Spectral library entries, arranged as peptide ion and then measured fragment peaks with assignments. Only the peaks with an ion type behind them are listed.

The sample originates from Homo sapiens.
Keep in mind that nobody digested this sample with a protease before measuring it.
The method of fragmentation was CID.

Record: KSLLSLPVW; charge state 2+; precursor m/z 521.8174
205.09 22 y1
401.22 35 y3
442.30 15 b4
512.81 6 prec-H2O 2+
514.30 12 y4
529.33 4 b5
601.33 9 y5
642.42 35 b6
838.54 100 b8
Confidence: firm

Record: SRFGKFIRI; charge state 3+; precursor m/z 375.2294
120.08 14 imm F
227.11 16 b2-NH3
244.14 18 b2
274.68 82 y4 2+
288.20 47 y2
288.67 23 b5 2+
333.19 11 internal FGK
338.73 7 y5 2+
353.20 51 b6-H2O 2+
362.20 53 b6 2+
369.55 29 prec-NH3 3+
401.29 98 y3
440.78 10 y7 2+
448.23 76 b4
548.36 100 y4
576.33 70 b5
Confidence: firm

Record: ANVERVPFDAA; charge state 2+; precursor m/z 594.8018
285.15 6 b3
360.15 4 internal PFD
431.19 6 internal PFDA
457.25 6 b8 2+
502.26 5 y9 2+
514.76 25 b9 2+
520.24 75 y5
541.27 7 b10-H2O 2+
541.77 13 b10-NH3 2+
550.28 100 b10 2+
570.30 11 b5
669.37 89 b6
775.40 8 y7
904.45 13 y8
913.49 13 b8
1003.51 7 y9
1028.51 8 b9
Confidence: firm

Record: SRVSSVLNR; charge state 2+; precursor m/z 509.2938
227.11 55 b2-NH3
500.78 100 prec-NH3 2+
588.35 68 y5
616.34 56 b6
675.38 66 y6
729.43 64 b7
774.44 88 y7
843.47 52 b8
Confidence: firm